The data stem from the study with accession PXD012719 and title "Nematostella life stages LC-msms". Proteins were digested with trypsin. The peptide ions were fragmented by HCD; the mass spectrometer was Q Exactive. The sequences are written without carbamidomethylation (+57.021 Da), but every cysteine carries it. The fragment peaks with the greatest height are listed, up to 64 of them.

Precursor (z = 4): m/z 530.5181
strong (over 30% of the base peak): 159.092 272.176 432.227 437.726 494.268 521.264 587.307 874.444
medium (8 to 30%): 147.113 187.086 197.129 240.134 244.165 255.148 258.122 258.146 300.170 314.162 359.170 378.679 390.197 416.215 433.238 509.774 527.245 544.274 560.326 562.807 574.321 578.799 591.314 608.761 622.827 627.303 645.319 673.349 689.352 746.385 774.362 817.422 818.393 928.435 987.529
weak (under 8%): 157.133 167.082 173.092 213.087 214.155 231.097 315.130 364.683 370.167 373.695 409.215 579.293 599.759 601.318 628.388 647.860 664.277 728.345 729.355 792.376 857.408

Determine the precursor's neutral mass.
The calculation (m/z − 1.00728) × 4 returns 2118.043 Da.

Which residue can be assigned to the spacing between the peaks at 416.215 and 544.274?
The match is glutamine (Q): gap 128.059, residue mass 128.059.

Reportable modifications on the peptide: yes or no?
No reportable modification.

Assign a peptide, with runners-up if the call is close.
1) KESAQTETAWIGAGEKPGMK: 0.99

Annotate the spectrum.
874.444: y9
159.092: Imm-W
432.227: y4
272.176: internal WI-CO
437.726: y9²⁺
494.268: y10²⁺
587.307: y11²⁺
746.385: y7
987.529: y10
673.349: y13²⁺
544.274: b5
627.303: b6-H2O
416.215: b4
258.122: internal AW
359.170: internal TAW
622.827: y12²⁺
147.113: y1
817.422: y8
645.319: b6
560.326: y5
240.134: b2-H2O
258.146: b2
314.162: b6-H2O²⁺
300.170: internal WI
774.362: b7
578.799: y11-NH3²⁺
928.435: b9-H2O
527.245: b5-NH3
378.679: b7-H2O²⁺
409.215: y8²⁺
373.695: y7²⁺
231.097: internal TE
213.087: internal TE-H2O
315.130: internal GAGE
729.355: y7-NH3
173.092: b3²⁺

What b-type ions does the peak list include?
b2, b3, b4, b5, b6 and b7.

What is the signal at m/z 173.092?
m/z 173.092: b3²⁺, the first 3 residues (KES), charge 2+.

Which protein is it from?
Gelsolin-like domain-containing protein (NEMVEDRAFT_v1g243391, A7S7K4), residues 30 to 49.